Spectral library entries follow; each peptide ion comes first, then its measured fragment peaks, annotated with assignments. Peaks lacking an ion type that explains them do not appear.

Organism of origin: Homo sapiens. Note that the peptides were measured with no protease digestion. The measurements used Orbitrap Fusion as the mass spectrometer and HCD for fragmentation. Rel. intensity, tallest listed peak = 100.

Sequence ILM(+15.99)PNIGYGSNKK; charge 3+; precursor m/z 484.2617
1. 129.102 / 35 = y1-18
2. 130.086 / 5 = y1-17
3. 136.076 / 35 = immonium Y
4. 184.108 / 6 = PN-28 internal
5. 193.097 / 8 = GY-28 internal
6. 199.181 / 49 = a2
7. 212.103 / 28 = PN internal
8. 221.092 / 5 = GY internal
9. 227.175 / 36 = b2
10. 243.145 / 5 = NK internal
11. 245.095 / 7 = M(+15.99)P internal
12. 261.127 / 9 = LM(+15.99) internal
13. 275.208 / 7 = y2
14. 325.187 / 7 = PNI internal
15. 348.688 / 5 = y6^2
16. 359.138 / 7 = M(+15.99)PN internal
17. 374.211 / 20 = b3
18. 377.198 / 5 = y7^2
19. 389.251 / 5 = y3
20. 446.568 / 7 = y12^3
21. 446.902 / 8 = y12^3 M+1
22. 476.284 / 6 = y4
23. 533.304 / 32 = y5
24. 539.288 / 71 = y10^2
25. 580.807 / 16 = y11-64^2
26. 585.307 / 13 = b5
27. 603.800 / 5 = y11-18^2
28. 604.297 / 5 = y11-17^2
29. 612.806 / 100 = y11^2
30. 669.348 / 34 = y12^2
31. 696.367 / 18 = y6
32. 736.369 / 7 = y7-17
33. 753.388 / 47 = y7
34. 755.406 / 6 = b7
35. 866.472 / 12 = y8
36. 980.514 / 8 = y9
37. 1077.567 / 19 = y10
ID confidence: 99%

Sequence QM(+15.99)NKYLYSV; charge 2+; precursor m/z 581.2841
1. 84.044 / 7 = immonium Q-17
2. 84.081 / 12 = immonium K-17
3. 86.096 / 24 = immonium L/I
4. 118.086 / 21 = y1
5. 136.076 / 100 = immonium Y
6. 187.108 / 8 = y2-18
7. 205.118 / 70 = y2
8. 223.108 / 11 = YS-28 internal
9. 249.160 / 13 = YL-28 internal
10. 251.103 / 15 = YS internal
11. 259.075 / 10 = b2-17
12. 276.102 / 5 = b2
13. 277.155 / 8 = YL internal
14. 368.182 / 15 = y3
15. 373.118 / 8 = b3-17
16. 479.229 / 10 = b7^2
17. 500.231 / 5 = b4-18
18. 501.213 / 8 = b4-17
19. 508.747 / 5 = y8-17^2
20. 513.740 / 6 = b8-18^2
21. 514.233 / 10 = b8-17^2
22. 522.745 / 18 = b8^2
23. 572.279 / 100 = precursor-18^2
24. 664.276 / 22 = b5-17
25. 776.374 / 10 = b6-18
26. 777.359 / 34 = b6-17
27. 794.385 / 13 = b6
28. 886.466 / 8 = y7
29. 939.438 / 5 = b7-18
30. 940.422 / 29 = b7-17
31. 957.449 / 18 = b7
32. 1027.455 / 7 = b8-17
ID confidence: 99%

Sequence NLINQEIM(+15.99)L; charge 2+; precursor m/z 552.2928
1. 84.044 / 7 = immonium E-18
2. 86.096 / 100 = immonium L/I
3. 87.055 / 6 = a1
4. 101.071 / 3 = immonium Q
5. 102.055 / 6 = immonium E
6. 132.102 / 23 = y1
7. 200.139 / 81 = a2
8. 215.139 / 31 = y2-64
9. 228.134 / 50 = b2
10. 243.109 / 19 = NQ internal
11. 258.109 / 6 = QE internal
12. 261.127 / 13 = y2-18
13. 279.137 / 82 = y2
14. 313.224 / 4 = a3
15. 341.218 / 33 = b3
16. 356.193 / 5 = INQ internal
17. 372.152 / 24 = NQE internal
18. 390.169 / 4 = EIM(+15.99) internal
19. 392.221 / 15 = y3
20. 455.261 / 8 = b4
21. 485.236 / 17 = INQE internal
22. 503.254 / 4 = y4-18
23. 520.293 / 13 = precursor-64^2
24. 521.265 / 9 = y4
25. 543.287 / 5 = precursor-18^2
26. 543.782 / 6 = precursor-17^2
27. 566.294 / 5 = b5-17
28. 583.320 / 15 = b5
29. 649.322 / 5 = y5
30. 695.336 / 12 = b6-17
31. 699.366 / 7 = y6-64
32. 712.362 / 38 = b6
33. 745.354 / 8 = y6-18
34. 763.365 / 15 = y6
35. 797.449 / 4 = a7
36. 807.434 / 4 = b7-18
37. 808.420 / 23 = b7-17
38. 812.450 / 7 = y7-64
39. 825.446 / 55 = b7
40. 876.448 / 14 = y7
41. 955.455 / 7 = b8-17
42. 972.481 / 26 = b8
ID confidence: 99%